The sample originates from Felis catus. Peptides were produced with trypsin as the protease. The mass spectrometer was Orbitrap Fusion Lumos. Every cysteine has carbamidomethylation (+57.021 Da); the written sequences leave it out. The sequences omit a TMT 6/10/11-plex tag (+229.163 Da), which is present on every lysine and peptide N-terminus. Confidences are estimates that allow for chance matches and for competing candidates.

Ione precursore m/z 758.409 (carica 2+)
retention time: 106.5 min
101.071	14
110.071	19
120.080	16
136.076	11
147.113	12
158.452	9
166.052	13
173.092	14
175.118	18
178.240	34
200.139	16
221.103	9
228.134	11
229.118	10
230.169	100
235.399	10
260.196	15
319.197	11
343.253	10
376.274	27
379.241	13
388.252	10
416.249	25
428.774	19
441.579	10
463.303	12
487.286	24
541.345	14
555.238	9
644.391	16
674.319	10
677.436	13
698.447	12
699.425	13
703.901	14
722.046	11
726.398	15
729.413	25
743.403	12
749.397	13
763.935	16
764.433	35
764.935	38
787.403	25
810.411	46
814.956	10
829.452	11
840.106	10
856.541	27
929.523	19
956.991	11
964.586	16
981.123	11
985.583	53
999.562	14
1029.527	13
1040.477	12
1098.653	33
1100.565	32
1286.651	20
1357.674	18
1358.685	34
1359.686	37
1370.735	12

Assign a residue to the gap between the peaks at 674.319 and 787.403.
The gap amounts to 113.084; the matching residue is leucine or isoleucine (L/I) at residue mass 113.084.

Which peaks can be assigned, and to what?
175.118 y1, 674.319 y8, 787.403 y9, 1029.527 y11, 1100.565 y12, 416.249 b1, 487.286 b2, 729.413 b4, 929.523 b6, 388.252 a1, 749.397 prec-H2O^2+, 230.169 cleaved tag

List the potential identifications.
WAIELSGPGGGSR (high)

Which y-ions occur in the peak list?
y1, y8, y9, y11 and y12.